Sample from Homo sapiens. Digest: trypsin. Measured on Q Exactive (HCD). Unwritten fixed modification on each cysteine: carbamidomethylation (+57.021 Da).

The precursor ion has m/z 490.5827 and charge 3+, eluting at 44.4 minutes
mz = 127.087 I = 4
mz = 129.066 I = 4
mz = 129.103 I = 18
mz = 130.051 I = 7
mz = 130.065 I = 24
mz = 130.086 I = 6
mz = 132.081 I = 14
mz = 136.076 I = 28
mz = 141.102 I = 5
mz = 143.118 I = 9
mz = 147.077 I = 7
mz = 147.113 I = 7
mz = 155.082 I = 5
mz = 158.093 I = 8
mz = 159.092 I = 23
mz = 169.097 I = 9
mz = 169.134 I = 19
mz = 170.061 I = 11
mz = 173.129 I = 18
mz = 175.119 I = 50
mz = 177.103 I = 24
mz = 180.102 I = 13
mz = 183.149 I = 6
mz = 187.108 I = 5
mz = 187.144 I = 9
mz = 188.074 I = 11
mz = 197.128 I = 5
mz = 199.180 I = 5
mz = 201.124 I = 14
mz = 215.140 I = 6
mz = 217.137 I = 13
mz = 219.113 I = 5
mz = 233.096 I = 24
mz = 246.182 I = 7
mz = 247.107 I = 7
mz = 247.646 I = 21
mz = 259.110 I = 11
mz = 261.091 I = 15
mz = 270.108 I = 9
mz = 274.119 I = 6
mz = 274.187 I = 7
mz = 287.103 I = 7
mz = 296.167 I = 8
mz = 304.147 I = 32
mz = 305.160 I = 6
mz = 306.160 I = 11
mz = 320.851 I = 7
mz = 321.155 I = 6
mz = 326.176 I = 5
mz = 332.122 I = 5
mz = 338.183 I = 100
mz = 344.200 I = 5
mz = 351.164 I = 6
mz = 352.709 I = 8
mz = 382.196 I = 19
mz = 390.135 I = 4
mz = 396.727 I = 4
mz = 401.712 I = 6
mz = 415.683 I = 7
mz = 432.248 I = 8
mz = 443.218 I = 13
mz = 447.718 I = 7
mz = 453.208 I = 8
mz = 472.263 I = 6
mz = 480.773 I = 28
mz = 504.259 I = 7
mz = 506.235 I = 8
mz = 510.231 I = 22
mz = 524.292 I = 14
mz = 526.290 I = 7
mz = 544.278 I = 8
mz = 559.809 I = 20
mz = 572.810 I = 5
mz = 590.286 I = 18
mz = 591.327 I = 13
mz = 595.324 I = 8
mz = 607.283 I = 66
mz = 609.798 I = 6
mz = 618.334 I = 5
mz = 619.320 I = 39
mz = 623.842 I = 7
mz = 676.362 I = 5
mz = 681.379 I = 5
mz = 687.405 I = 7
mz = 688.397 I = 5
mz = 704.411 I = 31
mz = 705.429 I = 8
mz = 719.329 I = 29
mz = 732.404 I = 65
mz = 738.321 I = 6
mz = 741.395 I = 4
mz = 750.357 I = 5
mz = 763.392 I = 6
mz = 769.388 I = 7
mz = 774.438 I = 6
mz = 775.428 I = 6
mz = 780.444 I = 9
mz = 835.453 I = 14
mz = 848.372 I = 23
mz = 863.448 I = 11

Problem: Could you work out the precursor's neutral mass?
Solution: Neutral mass: 1468.726 Da; formula: (m/z − 1.00728) × 3.

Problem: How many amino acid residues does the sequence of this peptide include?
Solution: Peptide length = 12 residues.

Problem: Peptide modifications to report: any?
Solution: Affirmative: deamidation on Q3.

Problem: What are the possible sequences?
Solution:
1. GRQ[+0.9840]YLLMPGDYR (probable, 95%)

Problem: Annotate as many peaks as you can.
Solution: 136.076 -> imm(Y) | 158.093 -> y1-NH3 | 175.119 -> y1 | 247.107 -> y4-NH3++ | 270.108 -> internal-PGD | 304.147 -> y5++ | 321.155 -> y2-NH3 | 338.183 -> y2 | 453.208 -> y3 | 506.235 -> b4 | 510.231 -> y4 | 591.327 -> a5 | 607.283 -> y5 | 619.320 -> b5 | 704.411 -> a6 | 732.404 -> b6 | 738.321 -> y6 | 835.453 -> a7 | 863.448 -> b7

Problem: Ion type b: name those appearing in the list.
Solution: b4, b5, b6 and b7.

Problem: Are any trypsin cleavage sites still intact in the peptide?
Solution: 1 in total, after R2.

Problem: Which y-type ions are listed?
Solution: y1, y2, y3, y4, y5 and y6.